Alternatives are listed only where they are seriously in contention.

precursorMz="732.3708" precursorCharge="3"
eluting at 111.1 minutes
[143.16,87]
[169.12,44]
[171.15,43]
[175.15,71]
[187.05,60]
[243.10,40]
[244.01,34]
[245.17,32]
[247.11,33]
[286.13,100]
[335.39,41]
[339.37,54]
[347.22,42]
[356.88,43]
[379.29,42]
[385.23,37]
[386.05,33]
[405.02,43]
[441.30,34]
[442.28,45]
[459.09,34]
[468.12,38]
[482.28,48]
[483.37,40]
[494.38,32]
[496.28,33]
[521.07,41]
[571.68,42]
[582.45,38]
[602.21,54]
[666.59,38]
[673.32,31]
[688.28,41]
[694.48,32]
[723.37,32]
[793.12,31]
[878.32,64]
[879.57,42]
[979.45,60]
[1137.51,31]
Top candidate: GLDVAFDAVGLASTFEQALDR, fairly confident
Formula: C97H151N25O33 | Monoisotopic mass: 2194.0906 Da | Precursor mass error: -0.0 ppm | Bonds covered: 8 of 20 | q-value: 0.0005 | Species: Mycolicibacterium smegmatis | Precursor neutral mass: 2194.091 Da
Fragment ions:
ion	m/z
b3+	286.13
a2+	143.16
y1+	175.15
y7+	878.32
y8+	979.45
y5+	602.21
b2+	171.15
b4+	385.23
y10+	1137.51

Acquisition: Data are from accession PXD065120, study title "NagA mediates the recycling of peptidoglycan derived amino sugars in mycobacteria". organism=Mycolicibacterium smegmatis. Sample details: material: whole cells; medium: Middlebrook 7H9; time: mid-exponential phase (OD600 0.8); genotype: nagA deletion mutant. Protein digestion was performed with trypsin. Run on Orbitrap Fusion. Fragments were measured at unit resolution, so match them within 0.5 m/z.